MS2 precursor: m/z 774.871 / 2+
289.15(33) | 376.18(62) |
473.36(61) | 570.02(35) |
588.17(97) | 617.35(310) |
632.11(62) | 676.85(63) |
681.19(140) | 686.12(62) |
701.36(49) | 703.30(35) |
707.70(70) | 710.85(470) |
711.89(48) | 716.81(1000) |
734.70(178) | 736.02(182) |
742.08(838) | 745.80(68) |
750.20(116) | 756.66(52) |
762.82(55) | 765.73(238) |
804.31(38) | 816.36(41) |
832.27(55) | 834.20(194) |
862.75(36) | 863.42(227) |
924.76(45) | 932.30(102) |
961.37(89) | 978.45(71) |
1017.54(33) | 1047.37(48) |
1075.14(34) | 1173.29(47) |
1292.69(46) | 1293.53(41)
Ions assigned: 376.18 -> y1; 617.35 -> y3; 863.42 -> y5; 978.45 -> y6; 686.12 -> b4; 932.30 -> b6; 1173.29 -> b8; 961.37 -> y6-NH3; 473.36 -> b3-H3PO4; 588.17 -> b4-H3PO4; 834.20 -> b6-H3PO4; 765.73 -> prec-H2O 2+
Putative peptide: [TMT6plex]-S[Phospho]SSDMDLQK[TMT6plex] (prob. 0.40); [TMT6plex]-SSS[Phospho]DMDLQK[TMT6plex] (prob. 0.35); [TMT6plex]-SS[Phospho]SDMDLQK[TMT6plex] (prob. 0.25)
Same sequence; the site is what is uncertain.

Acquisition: The sample was obtained from Homo sapiens. The sample: strain: HEK293T; material: cells; extract: phosphopeptide enrichment (Fe-NTA); fraction: 2. Enzyme: trypsin. Mass spectrometer Orbitrap Fusion Lumos, fragmentation CID. Fragment m/z values are accurate only to about 0.5.